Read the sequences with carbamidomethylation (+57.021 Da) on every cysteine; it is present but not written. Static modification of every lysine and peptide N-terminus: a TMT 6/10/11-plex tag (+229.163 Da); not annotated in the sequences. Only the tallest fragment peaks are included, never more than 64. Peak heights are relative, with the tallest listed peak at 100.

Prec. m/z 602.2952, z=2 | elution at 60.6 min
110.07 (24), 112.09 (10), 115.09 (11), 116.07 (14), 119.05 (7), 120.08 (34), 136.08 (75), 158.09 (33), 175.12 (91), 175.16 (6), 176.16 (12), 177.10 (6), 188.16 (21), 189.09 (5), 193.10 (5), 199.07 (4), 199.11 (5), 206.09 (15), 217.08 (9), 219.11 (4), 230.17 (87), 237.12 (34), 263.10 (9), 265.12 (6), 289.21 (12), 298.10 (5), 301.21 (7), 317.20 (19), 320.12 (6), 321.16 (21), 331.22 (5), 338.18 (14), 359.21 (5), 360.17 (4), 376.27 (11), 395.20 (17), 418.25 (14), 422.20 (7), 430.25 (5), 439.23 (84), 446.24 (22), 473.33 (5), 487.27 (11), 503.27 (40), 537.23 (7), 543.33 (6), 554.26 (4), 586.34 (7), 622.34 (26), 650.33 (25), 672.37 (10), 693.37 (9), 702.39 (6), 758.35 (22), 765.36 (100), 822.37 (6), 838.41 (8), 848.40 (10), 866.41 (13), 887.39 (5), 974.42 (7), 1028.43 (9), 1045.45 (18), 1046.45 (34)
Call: SEGFDTYR - firm, 99%
Modified residues: only the fixed ones; Molecular formula: C50[13C]4H79N12[15N]O18; Calculated monoisotopic mass: 1202.5771 Da; Precursor mass error: -1.0 ppm; Matched intensity: 73%; Bond coverage: 7 of 7; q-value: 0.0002; Protein match: Proliferating cell nuclear antigen (PCNA, P12004); Location: 54-61; Protein's organism: Homo sapiens
Explained peaks:
765.36	b5
175.12	y1
230.17	whole tag
439.23	y3
136.08	immonium Y
503.27	b3
237.12	internal-TY-28
120.08	immonium F
158.09	y1-17
622.34	a4
650.33	b4
446.24	b2
758.35	y6
321.16	y2-17
317.20	b1
418.25	a2
338.18	y2
866.41	b6
289.21	a1
112.09	immonium R-17
848.40	b6-18
263.10	internal-FD
217.08	internal-DT
838.41	a6
422.20	y3-17
537.23	y4-17
265.12	internal-TY
320.12	internal-GFD
189.09	internal-DT-28
887.39	y7
199.07	internal-DT-18
554.26	y4

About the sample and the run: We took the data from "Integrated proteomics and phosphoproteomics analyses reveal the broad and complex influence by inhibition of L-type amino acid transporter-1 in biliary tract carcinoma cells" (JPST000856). Material from Homo sapiens was analysed. The sample: strain: KKU-213; material: biliary tract cancer cells; extract: whole proteome. The protease used was trypsin. The mass spectrometer used for acquisition was Q Exactive.